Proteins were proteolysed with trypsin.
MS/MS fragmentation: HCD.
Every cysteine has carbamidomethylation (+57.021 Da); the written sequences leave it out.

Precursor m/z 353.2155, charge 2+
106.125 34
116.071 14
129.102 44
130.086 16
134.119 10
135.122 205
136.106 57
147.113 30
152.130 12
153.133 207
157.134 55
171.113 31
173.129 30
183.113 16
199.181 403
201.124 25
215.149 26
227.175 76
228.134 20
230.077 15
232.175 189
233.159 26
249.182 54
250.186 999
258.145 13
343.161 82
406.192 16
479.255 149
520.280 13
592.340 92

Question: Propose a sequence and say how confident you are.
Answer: ILGGDPK(+6) (almost certain, 98%)

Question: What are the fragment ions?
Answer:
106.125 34 ?
116.071 14 ?
129.102 44 ?
130.086 16 ?
134.119 10 ?
135.122 205 y1-H2O
136.106 57 y1-NH3
147.113 30 ?
152.130 12 ?
153.133 207 y1
157.134 55 ?
171.113 31 internal LG
173.129 30 ?
183.113 16 ?
199.181 403 a2
201.124 25 ?
215.149 26 ?
227.175 76 b2
228.134 20 internal LGG
230.077 15 internal GGD
232.175 189 y2-H2O
233.159 26 y2-NH3
249.182 54 ?
250.186 999 y2
258.145 13 ?
343.161 82 internal LGGD
406.192 16 ?
479.255 149 y5
520.280 13 ?
592.340 92 y6

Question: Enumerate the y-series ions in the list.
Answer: y1, y2, y5 and y6.

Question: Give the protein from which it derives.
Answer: WD repeat-containing protein 1 (Wdr1, O88342), residues 22 to 28.

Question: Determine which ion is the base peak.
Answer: m/z 250.186 corresponds to y2, i.e. the last 2 residues (PK), charge 1+.